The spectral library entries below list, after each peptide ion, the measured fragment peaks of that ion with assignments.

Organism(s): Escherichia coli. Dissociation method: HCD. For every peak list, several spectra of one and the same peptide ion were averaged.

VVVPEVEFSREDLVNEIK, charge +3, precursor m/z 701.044
147.113	211	y1
158.092	44	?
169.133	136	?
171.113	53	?
171.149	787	a2
175.090	67	?
175.119	375	?
185.128	40	?
197.128	179	?
199.108	142	?
199.144	999	b2
200.139	78	?
201.087	43	?
201.123	337	?
207.113	59	?
215.139	243	?
223.107	45	?
227.102	230	?
228.134	162	?
243.134	182	?
244.093	71	?
254.150	44	?
257.161	98	?
260.197	215	y2
274.187	632	?
298.176	97	?
298.212	78	b3
299.171	105	?
300.155	91	?
301.784	246	?
325.186	42	?
338.207	116	?
356.217	81	?
368.192	42	?
371.229	43	y3-H2O
389.239	45	y3
409.244	69	?
427.255	53	?
428.214	196	?
430.245	54	?
457.241	108	?
477.230	108	?
503.282	82	y4
515.319	104	?
527.282	53	?
576.298	41	?
647.336	68	?
683.384	52	?
684.367	566	?
752.429	75	?
772.863	48	?
776.379	105	?
789.413	105	y13 2+
853.933	57	y14 2+
875.447	195	?
902.459	319	y15 2+
951.993	86	y16 2+
974.518	117	?
1045.552	101	?
1089.483	69	?
1158.638	63	?
1202.563	45	?
1302.636	48	?
1544.725	94	?
Estimated probability: 0.99

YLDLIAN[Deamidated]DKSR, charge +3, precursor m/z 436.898
91.055	33	?
101.072	37	?
102.056	86	?
110.072	37	?
116.072	33	?
119.050	38	?
120.081	240	?
129.103	193	?
130.087	47	?
136.076	999	imm(Y)
143.083	264	?
143.118	43	?
147.113	101	?
157.134	59	?
169.135	34	?
173.092	284	?
175.120	115	y1
183.150	92	?
185.129	38	?
191.086	215	?
191.117	37	?
197.130	132	?
199.182	54	?
201.089	135	?
201.124	215	?
207.114	133	?
211.146	45	?
219.081	76	?
226.120	27	?
235.109	26	?
249.161	298	a2
253.141	42	y4 2+
260.197	82	?
277.156	36	b2
284.174	34	?
285.170	34	?
300.156	48	int. IAN[Deamidated]
310.655	41	y5 2+
346.174	77	y6 2+
386.217	78	?
389.250	41	?
390.248	87	y3
392.183	36	b3
402.716	62	y7 2+
416.266	76	?
425.272	317	?
450.248	34	y8-H2O 2+
459.257	29	y8 2+
476.294	120	?
505.275	117	?
506.803	42	?
507.270	170	?
516.772	37	y9 2+
620.302	175	y5
621.297	41	y5 isotope
639.397	78	?
654.340	325	?
691.339	373	y6
703.431	27	?
752.483	41	?
801.469	43	?
804.425	102	b7
833.494	97	?
849.537	59	?
Estimated probability: 0.99

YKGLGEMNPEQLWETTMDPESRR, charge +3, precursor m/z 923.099
197.130	40	?
209.631	46	y3 2+
214.120	54	?
215.141	40	?
231.099	43	int. ET
245.134	46	?
247.146	64	?
261.129	140	?
272.174	368	?
275.141	74	b2-NH3
292.168	237	b2
298.179	40	?
299.210	29	int. KGL
322.680	545	y5 2+
327.205	136	?
349.190	72	b3
362.177	54	?
371.243	108	?
418.255	44	y3
434.279	66	a4
462.274	48	b4
499.303	76	?
546.763	32	y9 2+
626.341	31	y5-H2O
627.327	52	y5-NH3
630.343	135	?
644.352	461	y5
646.346	44	?
648.339	38	b6
704.321	26	y11 2+
779.380	33	b7
816.446	115	?
824.897	41	y13 2+
868.754	197	y22 3+
888.410	32	?
893.424	61	b8
911.430	34	?
917.107	34	p-H2O 3+
917.435	69	p-NH3 3+
930.487	186	?
937.946	273	y15 2+
946.482	58	?
986.459	28	y16-NH3 2+
994.967	143	y16 2+
1060.487	211	y17 2+
1092.521	32	y9
1093.551	147	?
1116.511	28	?
1125.012	91	y18 2+
1145.526	29	?
1153.528	519	y19 2+
1207.599	173	?
1210.068	136	y20 2+
1221.557	29	y10
1223.584	53	?
1229.574	38	b11-H2O
1238.576	999	y21 2+
1354.667	179	?
1370.667	40	?
1483.710	67	?
1584.760	165	?
1832.811	66	?
2123.965	72	b18
Estimated probability: 0.99